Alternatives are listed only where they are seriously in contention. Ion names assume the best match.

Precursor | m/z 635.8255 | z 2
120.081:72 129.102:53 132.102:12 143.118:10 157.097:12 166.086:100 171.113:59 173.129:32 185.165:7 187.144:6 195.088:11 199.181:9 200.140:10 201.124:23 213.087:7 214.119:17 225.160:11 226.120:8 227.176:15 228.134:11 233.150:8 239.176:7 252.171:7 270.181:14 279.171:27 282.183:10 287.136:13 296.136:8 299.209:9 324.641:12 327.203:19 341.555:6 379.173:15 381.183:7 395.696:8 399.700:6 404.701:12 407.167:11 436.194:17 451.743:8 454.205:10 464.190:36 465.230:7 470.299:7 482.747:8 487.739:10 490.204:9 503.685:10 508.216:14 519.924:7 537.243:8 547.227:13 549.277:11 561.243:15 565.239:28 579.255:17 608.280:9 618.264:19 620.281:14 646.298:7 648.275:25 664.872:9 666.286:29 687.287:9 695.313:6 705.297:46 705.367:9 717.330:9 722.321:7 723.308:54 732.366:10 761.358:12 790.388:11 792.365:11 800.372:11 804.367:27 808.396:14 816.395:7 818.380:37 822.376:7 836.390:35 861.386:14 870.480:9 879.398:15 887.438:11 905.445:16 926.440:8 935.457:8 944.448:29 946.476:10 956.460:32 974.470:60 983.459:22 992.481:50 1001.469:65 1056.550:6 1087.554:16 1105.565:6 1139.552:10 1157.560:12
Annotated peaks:
- y1+, 166.086
- imm. F, 120.081
- y10+, 1001.469
- b11-H2O+, 974.470
- b2+, 171.113
- b11+, 992.481
- y9+, 944.448
- y2+, 279.171
- y10-H2O+, 983.459
- b4+, 327.203
- int. PDGHTA, 579.255
- int. GVG, 214.119
- b12-H2O+, 1087.554
- b10+, 905.445
- int. PDGHT, 508.216
- b3+, 270.181
- y12+, 1157.560
- b10-H2O+, 887.438
- int. PDGH, 407.167
- a2+, 143.118
- y7+, 732.366
- b11-H2O++, 487.739
- y12-H2O+, 1139.552
- a4+, 299.209
- y9-H2O+, 926.440
- int. GHT, 296.136
- b9-H2O+, 816.395
- b3-H2O+, 252.171
- b12+, 1105.565
Candidates, best first:
1) LGVGPDGHTASIF (prob. 99%)
PTMs: none; Chemical formula: C57H87N15O18; Error: +0.9 ppm; Share of listed intensity explained: 41%; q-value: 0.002; Order taken from the database: P5-D6, G7-A10

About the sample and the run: Sample origin: Caenorhabditis elegans. The sample: strain: syp-4::ha(ie29); gfp::cosa-1(meIs8); genotype: HA-tagged SYP-4, GFP-tagged COSA-1; material: meiotic nuclei from germline; time: young adult (48 hours after L1); medium: peptone-enriched nematode growth medium with E. coli OP50; treatment: bait: anti-HA antibody (SYP-4::HA); extract: anti-HA immunoprecipitation, in-gel digestion. Protease for the digest: chymotrypsin.